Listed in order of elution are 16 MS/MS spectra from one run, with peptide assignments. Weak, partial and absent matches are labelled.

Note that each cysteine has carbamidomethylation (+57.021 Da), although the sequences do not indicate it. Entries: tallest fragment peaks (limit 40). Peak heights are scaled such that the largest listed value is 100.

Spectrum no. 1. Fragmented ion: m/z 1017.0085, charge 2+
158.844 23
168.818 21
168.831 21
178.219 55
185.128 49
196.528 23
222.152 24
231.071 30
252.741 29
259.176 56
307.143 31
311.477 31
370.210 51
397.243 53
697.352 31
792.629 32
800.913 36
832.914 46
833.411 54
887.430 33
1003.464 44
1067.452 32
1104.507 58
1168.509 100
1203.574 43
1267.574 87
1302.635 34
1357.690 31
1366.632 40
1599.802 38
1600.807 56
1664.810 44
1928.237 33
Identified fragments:
y(2) +CK 307.143
y(9) 1067.452
y(10) +T 1168.509
y(11) +V 1267.574
y(12) +V 1366.632
b(2) +IA 185.128
b(4) +GQ 370.210
y(9)-CH4SO 1003.464
y(10)-CH4SO 1104.507
y(11)-CH4SO 1203.574
y(16)-H2O(2+) 887.430
PTVV internal 397.243
Best match: IAGQPTVVVTGN(deam)KM(ox)NAQCK
P(correct): 45%
Close rivals: IAGQPTVVVTGNKM(ox)N(deam)AQCK (confidence 25%); IAGQPTVVVTGNKM(ox)NAQ(deam)CK (confidence 15%)
The fragments leave the site open.
Protein match: GldM (gldM, A5FIT0) | Location: 455-473

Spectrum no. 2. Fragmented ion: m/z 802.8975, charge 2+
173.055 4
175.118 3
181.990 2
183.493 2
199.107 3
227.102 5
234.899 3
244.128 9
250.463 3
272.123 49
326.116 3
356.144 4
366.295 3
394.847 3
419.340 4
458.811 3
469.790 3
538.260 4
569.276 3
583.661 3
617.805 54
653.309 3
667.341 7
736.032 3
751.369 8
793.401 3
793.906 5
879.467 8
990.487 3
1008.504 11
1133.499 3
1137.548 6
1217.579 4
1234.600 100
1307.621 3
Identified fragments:
y(1) +R 175.118
y(4) +YAQ(deam) 538.260
y(6) +NV 751.369
y(7) +K 879.467
y(8) +E 1008.504
y(9) +E 1137.548
y(9)(2+) 569.276
y(10) +P 1234.600
y(10)(2+) 617.805
y(11)(2+) +V 667.341
b(2) +DG 173.055
b(3) +V 272.123
y(8)-H2O 990.487
y(10)-NH3 1217.579
a(3) 244.128
PE-CO internal 199.107
PE internal 227.102
PEE internal 356.144
Best match: DGVVPEEKNVYAQ(deam)R
P(correct): 90%
Close rivals: DGVVPEEKN(deam)VYAQR (confidence 5%)
The fragments leave the site open.
Calculated monoisotopic mass: 1603.7842 Da | Matched intensity: 84% | Bond coverage: 9 of 13 | Protein match: GldJ (gldJ, A5FJM9) | Location: 244-257

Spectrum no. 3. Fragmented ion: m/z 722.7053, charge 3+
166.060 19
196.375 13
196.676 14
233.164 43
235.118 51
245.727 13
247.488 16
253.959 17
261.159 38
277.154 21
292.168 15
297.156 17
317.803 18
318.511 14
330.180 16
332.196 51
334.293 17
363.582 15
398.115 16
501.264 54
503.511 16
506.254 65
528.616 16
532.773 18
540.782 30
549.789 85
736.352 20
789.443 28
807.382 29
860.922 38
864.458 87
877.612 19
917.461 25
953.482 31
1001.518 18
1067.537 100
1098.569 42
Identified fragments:
y(8) 864.458
y(9) +H 1001.518
y(9)(2+) 501.264
y(10) +P 1098.569
y(10)(2+) 549.789
y(15)(2+) 860.922
y(16)(2+) +L 917.461
b(2) +FL 261.159
b(3) +A 332.196
b(7) 789.443
b(9) +YD 1067.537
y(10)-H2O(2+) 540.782
a(2) 233.164
PH internal 235.118
Best match: FLALSKEYDPHGICTASKK as its M+1 isotope
P(correct): 90%
Close rivals: none in contention
Calculated monoisotopic mass: 2164.0987 Da | Matched intensity: 60% | Bond coverage: 7 of 18 | Protein match: Uncharacterized protein (Fjoh_0504, A5FMM2) | Location: 405-423

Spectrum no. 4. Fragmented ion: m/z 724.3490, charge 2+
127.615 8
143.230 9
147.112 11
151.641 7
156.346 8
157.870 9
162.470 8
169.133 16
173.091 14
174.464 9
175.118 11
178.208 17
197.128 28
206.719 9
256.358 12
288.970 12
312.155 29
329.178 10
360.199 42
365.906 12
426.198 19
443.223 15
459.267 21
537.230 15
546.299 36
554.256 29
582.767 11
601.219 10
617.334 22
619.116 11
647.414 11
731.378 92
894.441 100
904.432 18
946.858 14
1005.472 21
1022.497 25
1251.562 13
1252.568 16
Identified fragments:
y(1) +R 175.118
y(3) +AN 360.199
y(4) +V 459.267
y(5) +S 546.299
y(6) +A 617.334
y(7) +N 731.378
y(8) +Y 894.441
y(9) +Q 1022.497
y(11) +DN 1251.562
b(2) +(+26)-IG 197.128
b(3) +D 312.155
b(4) +N 426.198
b(5) +Q 554.256
y(9)-NH3 1005.472
b(5)-NH3 537.230
a(2) 169.133
y(11) isotope 1252.568
Best match: (+26)-IGDNQYNASVANR
P(correct): 85%
Close rivals: none in contention
Calculated monoisotopic mass: 1446.6852 Da | Matched intensity: 69% | Bond coverage: 10 of 12 | Protein match: ATP synthase subunit delta (atpH, A5FL33) | Location: 155-167

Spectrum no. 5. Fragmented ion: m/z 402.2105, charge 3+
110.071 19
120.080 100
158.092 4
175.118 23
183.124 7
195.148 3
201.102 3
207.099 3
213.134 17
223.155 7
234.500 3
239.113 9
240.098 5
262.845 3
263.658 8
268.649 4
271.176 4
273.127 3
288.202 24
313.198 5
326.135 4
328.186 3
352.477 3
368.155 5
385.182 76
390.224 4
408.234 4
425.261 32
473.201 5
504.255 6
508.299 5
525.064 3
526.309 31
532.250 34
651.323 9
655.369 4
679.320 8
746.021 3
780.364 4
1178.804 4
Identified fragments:
y(1) +R 175.118
y(2) +I 288.202
y(3) +H 425.261
y(3)(2+) 213.134
y(4) +T 526.309
y(4)(2+) 263.658
b(1) +(+26)-R 183.124
b(3) +SD 385.182
b(4) +F 532.250
b(5) +F 679.320
b(6) +T 780.364
y(1)-NH3 158.092
y(2)-NH3 271.176
y(3)-NH3 408.234
y(4)-H2O 508.299
y(5)-H2O 655.369
y(5)-H2O(2+) 328.186
b(3)-NH3 368.155
a(4) 504.255
a(5) 651.323
TH internal 239.113
imm H 110.071
imm F 120.080
Best match: (+26)-RSDFFTHIR
P(correct): 90%
Close rivals: none in contention
Calculated monoisotopic mass: 1203.6149 Da | Matched intensity: 87% | Bond coverage: 7 of 8 | Protein match: Magnesium transport protein CorA (corA, A5FE26) | Location: 144-152

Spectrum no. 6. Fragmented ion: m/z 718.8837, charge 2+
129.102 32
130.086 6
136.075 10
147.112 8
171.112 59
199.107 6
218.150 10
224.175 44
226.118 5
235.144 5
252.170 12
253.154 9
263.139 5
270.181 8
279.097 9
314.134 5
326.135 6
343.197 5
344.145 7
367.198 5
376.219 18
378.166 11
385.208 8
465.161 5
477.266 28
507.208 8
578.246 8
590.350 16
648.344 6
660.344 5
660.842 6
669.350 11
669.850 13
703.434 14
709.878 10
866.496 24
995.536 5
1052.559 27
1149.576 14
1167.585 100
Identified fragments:
y(1) +K 147.112
y(2) +A 218.150
y(4) +GT 376.219
y(5) +T 477.266
y(6) +I 590.350
y(7) +L 703.434
y(8) +Y 866.496
y(9) +E 995.536
y(10) +G 1052.559
y(11) +D 1167.585
y(12)(2+) +K 648.344
b(2) +(ac)-VK 270.181
b(3) +D 385.208
y(1)-H2O 129.102
y(1)-NH3 130.086
y(11)-H2O 1149.576
b(2)-H2O 252.170
b(2)-NH3 253.154
b(3)-H2O 367.198
precursor-H2O(2+) 709.878
DGEY internal 465.161
imm Y 136.075
Best match: (ac)-VKDGEYLITGTAK
P(correct): 75%
Close rivals: VK(ac)DGEYLITGTAK (confidence 10%)
The fragments leave the site open.
Protein match: Hypothetical lipoprotein (Fjoh_4343, A5FBR6) | Location: 20-32

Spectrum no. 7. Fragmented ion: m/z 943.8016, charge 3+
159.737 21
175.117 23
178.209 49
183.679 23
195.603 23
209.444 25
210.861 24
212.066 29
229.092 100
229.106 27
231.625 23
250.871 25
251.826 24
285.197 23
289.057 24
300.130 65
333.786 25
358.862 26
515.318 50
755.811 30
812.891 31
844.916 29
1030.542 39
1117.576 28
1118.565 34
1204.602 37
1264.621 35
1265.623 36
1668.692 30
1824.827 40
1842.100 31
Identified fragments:
y(5) 515.318
y(10) 1030.542
y(11) +S 1117.576
y(12) +S 1204.602
y(24)(2+) 1264.621
b(2) +NN 229.092
b(3) +A 300.130
b(2)-NH3 212.066
Best match: NNASNYSILHLSTHASSGDIETPASIK as its M+2 isotope
P(correct): 60%
Close rivals: none in contention

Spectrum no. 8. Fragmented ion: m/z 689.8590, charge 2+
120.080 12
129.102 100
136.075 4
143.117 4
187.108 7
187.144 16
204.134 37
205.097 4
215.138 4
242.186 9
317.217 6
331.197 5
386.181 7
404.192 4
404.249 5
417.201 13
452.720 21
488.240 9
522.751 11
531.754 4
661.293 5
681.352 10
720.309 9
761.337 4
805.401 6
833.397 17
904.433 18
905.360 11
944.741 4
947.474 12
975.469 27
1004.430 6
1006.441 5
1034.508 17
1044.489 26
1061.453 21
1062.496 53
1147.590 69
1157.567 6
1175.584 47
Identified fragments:
y(2) +KG 204.134
y(3) +L 317.217
y(4) +S 404.249
b(5) 720.309
b(6) +L 833.397
b(6)(2+) 417.201
b(7) +A 904.433
b(7)(2+) 452.720
b(8) +A 975.469
b(8)(2+) 488.240
b(9) +S 1062.496
b(9)(2+) 531.754
b(10) +L 1175.584
y(2)-NH3 187.108
b(9)-H2O 1044.489
b(9)-H2O(2+) 522.751
b(10)-H2O 1157.567
a(6) 805.401
a(8) 947.474
a(9) 1034.508
a(10) 1147.590
precursor-NH3(2+) 681.352
LK internal 242.186
imm Y 136.075
Best match: (+26)-MNREYLAASLKG
P(correct): 40%
Close rivals: none in contention

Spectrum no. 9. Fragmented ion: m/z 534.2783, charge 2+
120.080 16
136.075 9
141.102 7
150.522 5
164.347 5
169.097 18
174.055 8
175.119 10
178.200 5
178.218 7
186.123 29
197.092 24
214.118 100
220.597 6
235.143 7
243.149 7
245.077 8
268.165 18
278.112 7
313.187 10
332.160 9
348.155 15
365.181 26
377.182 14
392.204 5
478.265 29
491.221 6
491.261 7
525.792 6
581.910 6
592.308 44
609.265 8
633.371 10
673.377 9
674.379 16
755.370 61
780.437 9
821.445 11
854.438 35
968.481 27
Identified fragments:
y(2) +W(diox)K 365.181
y(3) +L 478.265
y(4) +N 592.308
y(5) +Y 755.370
y(6) +V 854.438
y(7) +N 968.481
b(2) +VN 214.118
b(3) +V 313.187
y(2)-NH3 348.155
b(2)-NH3 197.092
a(2) 186.123
YN internal 278.112
LW(diox) internal 332.160
NVY internal 377.182
NVYN internal 491.221
YNLW(diox) internal 609.265
imm Y 136.075
Best match: VNVYNLW(diox)K
P(correct): 90%
Close rivals: none in contention
Calculated monoisotopic mass: 1066.5447 Da | Matched intensity: 69% | Bond coverage: 6 of 7 | Protein match: 4-hydroxythreonine-4-phosphate dehydrogenase (Fjoh_0649, A5FM92) | Location: 76-83

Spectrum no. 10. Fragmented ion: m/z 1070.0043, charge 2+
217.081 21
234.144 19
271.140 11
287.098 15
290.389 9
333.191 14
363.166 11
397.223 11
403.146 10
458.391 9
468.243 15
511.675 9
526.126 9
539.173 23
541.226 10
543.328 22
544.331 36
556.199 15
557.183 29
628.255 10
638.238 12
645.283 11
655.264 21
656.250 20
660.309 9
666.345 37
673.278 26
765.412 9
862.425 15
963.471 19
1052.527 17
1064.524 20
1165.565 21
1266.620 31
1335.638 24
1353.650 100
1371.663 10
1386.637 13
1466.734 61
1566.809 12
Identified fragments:
y(2) +SK 234.144
y(4) +SF 468.243
y(6) +PT 666.345
y(7) +V 765.412
y(8) +D(-h2o) 862.425
y(9) +T 963.471
y(10) +T 1064.524
y(11) +T 1165.565
y(12) +T 1266.620
y(13) +S 1353.650
y(14) +I 1466.734
b(2) +TD 217.081
b(4) +AD 403.146
b(7) +GNV 673.278
y(13)-H2O 1335.638
b(6)-H2O 556.199
b(6)-NH3 557.183
b(7)-H2O 655.264
b(7)-NH3 656.250
a(7) 645.283
GNV internal 271.140
DGN internal 287.098
Best match: TDADGNVISTTTTD(-h2o)VPTSFSK
P(correct): 85%
Close rivals: none in contention
Calculated monoisotopic mass: 2138.0015 Da | Matched intensity: 69% | Bond coverage: 13 of 20 | Protein match: Porin (Fjoh_1779, A5FJ03) | Location: 310-330

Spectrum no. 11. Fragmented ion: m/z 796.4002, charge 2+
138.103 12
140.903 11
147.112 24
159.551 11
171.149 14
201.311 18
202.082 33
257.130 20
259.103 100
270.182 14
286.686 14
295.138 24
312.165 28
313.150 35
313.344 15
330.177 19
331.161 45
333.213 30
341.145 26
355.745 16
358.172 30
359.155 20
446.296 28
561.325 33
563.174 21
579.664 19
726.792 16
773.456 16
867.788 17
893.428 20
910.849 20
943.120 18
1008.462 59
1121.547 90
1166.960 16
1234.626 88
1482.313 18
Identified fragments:
y(1) +K 147.112
y(3) +SV 333.213
y(4) +L 446.296
y(5) +D 561.325
y(7) +NW(diox) 893.428
y(8) +D 1008.462
y(9) +L 1121.547
y(10) +I 1234.626
b(2) +SN 202.082
b(3) +G 259.103
b(4) +V 358.172
b(4)-NH3 341.145
a(4) 330.177
GVI internal 270.182
DNW(diox)D internal 563.174
Best match: SNGVILDNW(diox)DLSVK
P(correct): 85%
Close rivals: none in contention
Calculated monoisotopic mass: 1590.7890 Da | Matched intensity: 59% | Bond coverage: 10 of 13 | Protein match: OmpA/MotB domain protein (Fjoh_2921, A5FFS2) | Location: 194-207

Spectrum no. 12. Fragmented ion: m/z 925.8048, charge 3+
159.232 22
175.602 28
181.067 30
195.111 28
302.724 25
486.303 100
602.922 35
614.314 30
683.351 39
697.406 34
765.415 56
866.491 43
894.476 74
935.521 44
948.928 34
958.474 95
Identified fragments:
y(6) 765.415
y(8) +AV 935.521
b(7) 697.406
b(9) +M(ox)N 958.474
b(13)(2+) 683.351
b(9)-CH4SO 894.476
Best match: TRPLTAGM(ox)NPPVNMNIDAVTLQFEK as its M+2 isotope
P(correct): 60%
Close rivals: none in contention

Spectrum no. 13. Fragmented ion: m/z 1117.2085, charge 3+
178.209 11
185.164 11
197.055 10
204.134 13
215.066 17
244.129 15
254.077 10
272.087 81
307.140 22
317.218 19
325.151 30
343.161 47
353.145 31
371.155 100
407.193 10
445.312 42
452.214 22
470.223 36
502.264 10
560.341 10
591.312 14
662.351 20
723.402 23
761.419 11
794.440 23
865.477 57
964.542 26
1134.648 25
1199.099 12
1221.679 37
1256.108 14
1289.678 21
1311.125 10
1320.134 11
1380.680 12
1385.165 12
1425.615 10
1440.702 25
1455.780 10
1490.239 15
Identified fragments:
y(2) +GK 204.134
y(3) +L 317.218
y(4) +K 445.312
y(5) +D 560.341
y(6) +Y 723.402
y(7) +A 794.440
y(8) +A 865.477
y(9) +V 964.542
y(11) +GL 1134.648
y(12) +S 1221.679
y(14) +AY 1455.780
y(25)(2+) 1440.702
y(26)(2+) +V 1490.239
b(2) +(ac)-GD 215.066
b(3) +G 272.087
b(4) +V 371.155
b(5) +V 470.223
y(23)-NH3(2+) 1311.125
b(2)-H2O 197.055
b(3)-H2O 254.077
b(4)-H2O 353.145
b(5)-H2O 452.214
a(4) 343.161
DK internal 244.129
YDK internal 407.193
Best match: (ac)-GDGVVLEQDFYRNETEAYSGLVAAYDKLGK
P(correct): 85%
Close rivals: none in contention
Calculated monoisotopic mass: 3348.6150 Da | Matched intensity: 76% | Bond coverage: 15 of 29 | Protein match: RagB/SusD domain protein (Fjoh_1561, A5FJL9) | Location: 32-61

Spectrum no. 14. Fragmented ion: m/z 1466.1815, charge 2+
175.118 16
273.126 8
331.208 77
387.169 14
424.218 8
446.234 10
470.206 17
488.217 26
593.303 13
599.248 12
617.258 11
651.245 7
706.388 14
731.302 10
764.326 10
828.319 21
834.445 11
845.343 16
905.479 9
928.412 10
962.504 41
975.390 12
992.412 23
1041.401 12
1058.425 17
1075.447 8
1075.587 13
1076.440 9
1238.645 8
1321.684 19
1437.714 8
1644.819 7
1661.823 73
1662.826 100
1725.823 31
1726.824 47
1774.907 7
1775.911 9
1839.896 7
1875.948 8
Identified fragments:
y(1) +R 175.118
y(3) +GV 331.208
y(4) +D 446.234
y(5) +F 593.303
y(6) +L 706.388
y(7) +Q 834.445
y(8) +A 905.479
y(9) +G 962.504
y(10) +L 1075.587
y(11) +Y 1238.645
y(16) 1725.823
b(2) +(fo)-LM 273.126
b(3) +N 387.169
b(4) +T 488.217
b(5) +E 617.258
b(6) +N 731.302
b(7) +N 845.343
b(8) +F 992.412
y(12)-CH4SO 1321.684
y(16)-CH4SO 1661.823
y(17)-CH4SO 1774.907
y(18)-CH4SO 1875.948
b(4)-H2O 470.206
b(5)-H2O 599.248
b(7)-NH3 828.319
b(8)-NH3 975.390
b(9)-H2O 1075.447
b(9)-NH3 1076.440
PGADM(ox)Y internal 651.245
y(16)-CH4SO isotope 1662.826
y(16) isotope 1726.824
y(17)-CH4SO isotope 1775.911
Best match: (fo)-LMNTENNFTLPGADM(ox)YLGAQLFDGVR
P(correct): 65%
Close rivals: (fo)-LMNTENNFTLP(ox)GADMYLGAQLFDGVR (confidence 25%)
The fragments leave the site open.
Protein match: Porin (Fjoh_1779, A5FJ03) | Location: 97-122

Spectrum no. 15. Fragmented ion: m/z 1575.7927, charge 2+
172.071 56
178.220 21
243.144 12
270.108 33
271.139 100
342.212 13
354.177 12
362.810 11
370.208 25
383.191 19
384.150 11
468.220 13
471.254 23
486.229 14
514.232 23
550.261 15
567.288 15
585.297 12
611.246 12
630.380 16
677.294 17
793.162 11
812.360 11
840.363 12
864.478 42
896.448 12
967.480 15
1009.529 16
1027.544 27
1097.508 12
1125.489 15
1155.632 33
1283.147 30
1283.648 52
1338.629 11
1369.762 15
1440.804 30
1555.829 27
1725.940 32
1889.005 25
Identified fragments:
y(5) 630.380
y(7) +SF 864.478
y(8) +Y 1027.544
y(9) +K 1155.632
y(11) +TI 1369.762
y(12) +A 1440.804
y(13) +D 1555.829
y(15) +GI 1725.940
y(16) +Y 1889.005
y(22)(2+) 1283.147
b(2) +GN 172.071
b(3) +V 271.139
b(4) +V 370.208
b(5) +T 471.254
b(6) +N 585.297
b(10) 967.480
y(8)-H2O 1009.529
b(6)-H2O 567.288
a(3) 243.144
a(4) 342.212
PGD internal 270.108
PGDL internal 383.191
NPGD internal 384.150
PGDLM internal 514.232
PGDLMY internal 677.294
y(22)(2+) isotope 1283.648
Best match: GNVVTNPGDLMYYGIDATIKYSFQELIK as its M+1 isotope
P(correct): 99%
Close rivals: none in contention
Calculated monoisotopic mass: 3148.5791 Da | Matched intensity: 80% | Bond coverage: 15 of 27 | Protein match: OmpA/MotB domain protein (Fjoh_0697, A5FM39) | Location: 111-138

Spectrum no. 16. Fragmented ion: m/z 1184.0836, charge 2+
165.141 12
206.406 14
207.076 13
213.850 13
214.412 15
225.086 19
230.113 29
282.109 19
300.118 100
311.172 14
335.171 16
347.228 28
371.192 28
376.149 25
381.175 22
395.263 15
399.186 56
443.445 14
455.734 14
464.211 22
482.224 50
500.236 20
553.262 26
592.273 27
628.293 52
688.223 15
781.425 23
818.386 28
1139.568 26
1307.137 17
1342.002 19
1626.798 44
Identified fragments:
y(3) +VTK 347.228
y(7) 781.425
y(14) 1626.798
b(3) +(ac)-EAG 300.118
b(4) +V 399.186
b(5) +T 500.236
b(7) +AG 628.293
b(2)-H2O 225.086
b(3)-H2O 282.109
b(4)-H2O 381.175
b(5)-H2O 482.224
b(6)-H2O 553.262
a(4) 371.192
TAG internal 230.113
PDY internal 376.149
Best match: (ac)-EAGVTAGLPDYINGWGFMVVTK
P(correct): 40%
Close rivals: none in contention

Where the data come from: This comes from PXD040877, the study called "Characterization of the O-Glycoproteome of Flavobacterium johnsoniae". In terms of species, the sample is from Flavobacterium johnsoniae UW101. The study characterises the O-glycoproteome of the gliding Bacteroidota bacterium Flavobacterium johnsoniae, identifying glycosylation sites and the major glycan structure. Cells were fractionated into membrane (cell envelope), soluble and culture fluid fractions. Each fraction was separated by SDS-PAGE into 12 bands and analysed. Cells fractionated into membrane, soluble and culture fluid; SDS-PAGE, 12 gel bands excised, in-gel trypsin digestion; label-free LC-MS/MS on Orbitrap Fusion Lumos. Conditions of this sample: strain: UW101; extract: SDS-PAGE gel bands, trypsin digest. Peptides were generated by digestion with trypsin. Which instrument? Orbitrap Fusion Lumos.